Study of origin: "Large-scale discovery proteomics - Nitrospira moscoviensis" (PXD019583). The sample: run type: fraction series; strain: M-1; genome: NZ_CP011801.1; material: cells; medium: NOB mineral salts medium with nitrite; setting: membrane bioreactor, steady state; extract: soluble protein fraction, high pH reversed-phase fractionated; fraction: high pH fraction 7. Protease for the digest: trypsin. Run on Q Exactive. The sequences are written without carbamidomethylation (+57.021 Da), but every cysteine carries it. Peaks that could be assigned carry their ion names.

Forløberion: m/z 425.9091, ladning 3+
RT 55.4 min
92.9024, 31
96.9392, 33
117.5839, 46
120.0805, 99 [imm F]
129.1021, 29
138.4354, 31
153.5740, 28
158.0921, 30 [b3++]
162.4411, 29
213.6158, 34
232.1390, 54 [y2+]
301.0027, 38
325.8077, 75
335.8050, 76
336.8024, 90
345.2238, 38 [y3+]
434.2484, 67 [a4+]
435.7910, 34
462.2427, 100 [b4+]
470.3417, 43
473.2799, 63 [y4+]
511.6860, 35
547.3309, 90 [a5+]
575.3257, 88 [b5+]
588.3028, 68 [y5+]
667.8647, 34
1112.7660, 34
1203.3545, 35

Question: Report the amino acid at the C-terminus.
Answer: Arginine, symbol R.

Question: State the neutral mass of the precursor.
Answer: 1274.705 Da; that is (m/z − 1.00728) times 3.

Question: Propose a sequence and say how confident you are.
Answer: RASFLLDQLGR (prob. 99%)

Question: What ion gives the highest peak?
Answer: m/z 462.2427 is assigned as b4+, that is, the first 4 residues (RASF), charge 1+.

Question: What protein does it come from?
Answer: Peptidase U62 (pmbA, A0A0K2GA68), residues 274 to 284.

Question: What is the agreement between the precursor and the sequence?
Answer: Theory gives m/z 425.9104; the error is then -3.2 ppm.

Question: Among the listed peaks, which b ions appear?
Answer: b3, b4 and b5.